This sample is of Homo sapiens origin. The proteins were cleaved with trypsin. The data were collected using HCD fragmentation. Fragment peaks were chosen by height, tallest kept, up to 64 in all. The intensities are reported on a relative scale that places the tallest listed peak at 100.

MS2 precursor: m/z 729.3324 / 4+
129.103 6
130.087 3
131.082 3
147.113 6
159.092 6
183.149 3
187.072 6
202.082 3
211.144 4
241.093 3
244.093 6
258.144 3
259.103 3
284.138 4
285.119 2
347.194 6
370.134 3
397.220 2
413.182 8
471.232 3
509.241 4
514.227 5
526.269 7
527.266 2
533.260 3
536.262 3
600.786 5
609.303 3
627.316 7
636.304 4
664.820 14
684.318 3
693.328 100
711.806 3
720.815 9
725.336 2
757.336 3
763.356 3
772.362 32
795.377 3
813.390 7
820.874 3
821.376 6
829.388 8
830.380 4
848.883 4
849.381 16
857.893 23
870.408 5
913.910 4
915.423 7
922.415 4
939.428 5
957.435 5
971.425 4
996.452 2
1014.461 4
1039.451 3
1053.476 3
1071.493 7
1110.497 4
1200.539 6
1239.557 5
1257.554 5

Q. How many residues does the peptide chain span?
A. The peptide has 29 residues.

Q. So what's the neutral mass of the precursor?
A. By the relation M = (m/z − 1.00728) × 4, M is 2913.300 Da.

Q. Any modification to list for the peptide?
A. No, none to report.

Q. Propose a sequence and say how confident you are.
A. LPWETWGSGGEGNSAGGAERPGPMGEAEK (98%)

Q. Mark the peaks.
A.
129.10  y1-H2O
130.09  y1-NH3
147.11  y1
159.09  imm W
183.15  a2
187.07  GE internal
202.08  NS internal
211.14  b2
241.09  GNS-H2O internal
244.09  GGE internal
258.14  y2-H2O
259.10  GNS internal
284.14  PW internal
347.19  y3
397.22  b3
413.18  PWE internal
514.23  PWET internal
526.27  b4
527.27  y10-H2O^2
533.26  y5
536.26  y10^2
600.79  y11^2
609.30  b5-H2O
627.32  b5
636.30  y12^2
664.82  y13^2
684.32  y14-H2O^2
693.33  y14^2
763.36  y16-H2O^2
772.36  y16^2
795.38  b6-H2O
813.39  b6
820.87  y17-NH3^2
821.38  y17-NH3^2 13C
829.39  y17^2
848.88  y18-H2O^2
849.38  y18-NH3^2
857.89  y18^2
870.41  b7
913.91  y19-NH3^2
915.42  y9
922.42  y19^2
939.43  b8-H2O
957.44  b8
996.45  b9-H2O
1014.46  b9
1053.48  b10-H2O
1071.49  b10
1200.54  b11
1239.56  b12-H2O
1257.55  b12

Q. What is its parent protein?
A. DNA-binding protein RFX5 (RFX5, P48382), residues 498 to 526.

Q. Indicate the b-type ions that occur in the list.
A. b2, b3, b4, b5, b6, b7, b8, b9, b10, b11 and b12.

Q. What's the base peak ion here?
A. The identity of the m/z 693.328 peak is y14^2: the last 14 residues (GGAERPGPMGEAEK), charge 2+.